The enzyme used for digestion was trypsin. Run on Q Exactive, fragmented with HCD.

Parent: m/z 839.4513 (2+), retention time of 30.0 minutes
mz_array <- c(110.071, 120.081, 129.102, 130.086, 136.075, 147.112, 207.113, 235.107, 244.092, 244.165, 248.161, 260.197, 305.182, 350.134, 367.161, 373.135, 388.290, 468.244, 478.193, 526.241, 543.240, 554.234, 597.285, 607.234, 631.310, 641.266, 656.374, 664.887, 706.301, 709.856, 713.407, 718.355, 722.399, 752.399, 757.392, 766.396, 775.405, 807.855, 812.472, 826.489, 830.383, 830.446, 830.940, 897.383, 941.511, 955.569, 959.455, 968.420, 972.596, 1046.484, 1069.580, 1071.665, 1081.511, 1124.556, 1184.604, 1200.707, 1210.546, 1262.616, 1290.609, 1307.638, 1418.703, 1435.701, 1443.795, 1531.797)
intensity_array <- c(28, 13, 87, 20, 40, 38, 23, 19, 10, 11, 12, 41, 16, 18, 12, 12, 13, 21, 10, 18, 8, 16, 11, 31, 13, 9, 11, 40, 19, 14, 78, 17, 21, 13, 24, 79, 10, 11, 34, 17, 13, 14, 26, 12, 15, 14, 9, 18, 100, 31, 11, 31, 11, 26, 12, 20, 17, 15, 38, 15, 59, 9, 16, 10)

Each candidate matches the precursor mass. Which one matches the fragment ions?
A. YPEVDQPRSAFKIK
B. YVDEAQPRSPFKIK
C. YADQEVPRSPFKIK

Candidate C.

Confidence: firm, 99%
Fragment assignments:
mz,ion
972.60,y8
129.10,y1-18
766.40,b13^2
713.41,int. PRSPFK
1418.70,b12
260.20,y2
664.89,y11^2
136.08,Y immonium
147.11,y1
1290.61,b11
1046.48,b9
1071.67,y9
607.23,b5
830.94,prec-17^2
757.39,b13-18^2
207.11,a2
722.40,y12^2
1200.71,y10
130.09,y1-17
235.11,b2
706.30,b6
350.13,b3
1443.80,y12
1262.62,a11
830.45,prec-18^2
955.57,y8-17
709.86,b12^2
388.29,y3
120.08,F immonium
373.14,int. DQE
656.37,y11-17^2
478.19,b4
244.09,int. DQ
1531.80,b13
959.46,b8